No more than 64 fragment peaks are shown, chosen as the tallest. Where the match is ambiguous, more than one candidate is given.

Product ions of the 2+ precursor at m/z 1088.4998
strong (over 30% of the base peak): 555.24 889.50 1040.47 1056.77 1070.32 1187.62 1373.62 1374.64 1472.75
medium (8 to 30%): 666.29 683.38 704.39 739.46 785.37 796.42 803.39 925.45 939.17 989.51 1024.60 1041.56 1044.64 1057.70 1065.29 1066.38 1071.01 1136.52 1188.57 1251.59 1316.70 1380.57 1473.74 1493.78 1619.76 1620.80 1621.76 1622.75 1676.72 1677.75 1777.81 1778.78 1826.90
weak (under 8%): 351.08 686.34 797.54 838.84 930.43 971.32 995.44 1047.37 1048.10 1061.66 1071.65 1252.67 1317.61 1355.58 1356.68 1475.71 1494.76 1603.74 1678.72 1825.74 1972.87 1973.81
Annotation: 351.08 [y3 +M[Oxidation]GK], 555.24 [y5 +GF], 683.38 [y6 +Q], 796.42 [y7 +L], 925.45 [y8 +E], 1040.47 [y9 +D], 1187.62 [y10 +F], 1316.70 [y11 +E], 1373.62 [y12 +G], 1472.75 [y13 +V], 1619.76 [y14 +M[Oxidation]], 1676.72 [y15 +G], 838.84 [y15 2+], 1777.81 [y16 +T], 889.50 [y16 2+], 939.17 [y17 2+ +V], 995.44 [y18 2+ +L], 704.39 [b7], 803.39 [b8 +V], 989.51 [b10 +GE], 1136.52 [b11 +F], 1251.59 [b12 +D], 1380.57 [b13 +E], 1493.78 [b14 +L], 1621.76 [b15 +Q], 1825.74 [b17 +GF], 666.29 [y6-NH3], 1355.58 [y12-H2O], 686.34 [b7-H2O], 785.37 [b8-H2O], 1475.71 [b14-H2O], 1603.74 [b15-H2O], 797.54 [y7 isotope], 1041.56 [y9 isotope], 1188.57 [y10 isotope], 1252.67 [b12 isotope], 1317.61 [y11 isotope], 1374.64 [y12 isotope], 1473.74 [y13 isotope], 1494.76 [b14 isotope], 1620.80 [y14 isotope], 1622.75 [b15 isotope], 1677.75 [y15 isotope], 1778.78 [y16 isotope], 1826.90 [b17 isotope]
Candidate: ADLVTGM[Oxidation]VGEFDELQGFM[Oxidation]GK, probability 99%
Matched intensity: 77%
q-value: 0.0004
Taxon: Clostridioides difficile
Order taken from the database: A1-D2, G16-F17, M18-K20

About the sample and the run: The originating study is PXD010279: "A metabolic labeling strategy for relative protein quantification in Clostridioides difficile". The sample was sourced from Clostridioides difficile 630. Recorded for this sample: strain: 630Δerm; material: cells; extract: cytosolic protein fraction; medium: brain heart infusion (BHI) complex medium; time: early stationary phase; internal standard: 15N-labelled cells grown on 15N-CDCM. Proteolytic enzyme: trypsin. The mass spectrometer used was LTQ Orbitrap Velos, with CID as the fragmentation method. Low-resolution MS/MS; allow 0.5 m/z on fragment masses.